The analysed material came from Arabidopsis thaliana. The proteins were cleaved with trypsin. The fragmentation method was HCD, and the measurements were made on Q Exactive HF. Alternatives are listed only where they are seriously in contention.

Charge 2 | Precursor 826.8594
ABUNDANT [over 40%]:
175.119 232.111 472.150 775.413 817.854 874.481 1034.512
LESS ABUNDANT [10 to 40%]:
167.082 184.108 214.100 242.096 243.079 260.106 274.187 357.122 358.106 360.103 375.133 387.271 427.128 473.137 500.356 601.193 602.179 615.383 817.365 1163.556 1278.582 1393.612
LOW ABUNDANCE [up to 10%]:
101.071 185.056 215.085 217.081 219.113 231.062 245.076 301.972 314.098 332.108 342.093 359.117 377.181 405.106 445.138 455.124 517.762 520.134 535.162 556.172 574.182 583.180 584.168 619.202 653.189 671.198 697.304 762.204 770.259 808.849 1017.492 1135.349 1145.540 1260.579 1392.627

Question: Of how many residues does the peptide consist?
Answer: Number of residues: 13.

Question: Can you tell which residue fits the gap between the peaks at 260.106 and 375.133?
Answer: It works out to 115.027, which fits aspartate (D) (residue mass 115.027).

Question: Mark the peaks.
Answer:
- y1, 175.119
- y2, 274.187
- y3, 387.271
- y4, 500.356
- y5, 615.383
- y6, 775.413
- y7, 874.481
- y8, 1034.512
- y8²⁺, 517.762
- y9, 1163.556
- y10, 1278.582
- y11, 1393.612
- y11²⁺, 697.304
- b2, 260.106
- b3, 375.133
- b5, 619.202
- y8-NH3, 1017.492
- y9-H2O, 1145.540
- y10-H2O, 1260.579
- b2-H2O, 242.096
- b2-NH3, 243.079
- b3-H2O, 357.122
- b3-NH3, 358.106
- b4-H2O, 472.150
- b4-NH3, 473.137
- b5-H2O, 601.193
- b5-NH3, 602.179
- b6-NH3, 762.204
- b9-H2O, 1135.349
- a1, 101.071
- a2, 232.111
- precursor-H2O²⁺, 817.854
- int(N(+0.98)E-CO), 217.081
- int(DN(+0.98)), 231.062
- int(N(+0.98)E), 245.076
- int(DN(+0.98)E-H2O), 342.093
- int(DN(+0.98)E), 360.103
- int(N(+0.98)EC(+57.02)), 405.106
- int(DN(+0.98)EC(+57.02)), 520.134
- int(C(+57.02)VC(+57.02)D), 535.162

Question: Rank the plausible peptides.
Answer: {"QMDN(+0.98)EC(+57.02)VC(+57.02)DLLVR": 0.99}

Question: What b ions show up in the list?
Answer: b2, b3 and b5.

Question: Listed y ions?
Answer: y1, y2, y3, y4, y5, y6, y7, y8, y9, y10 and y11.

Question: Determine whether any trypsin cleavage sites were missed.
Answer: It has none.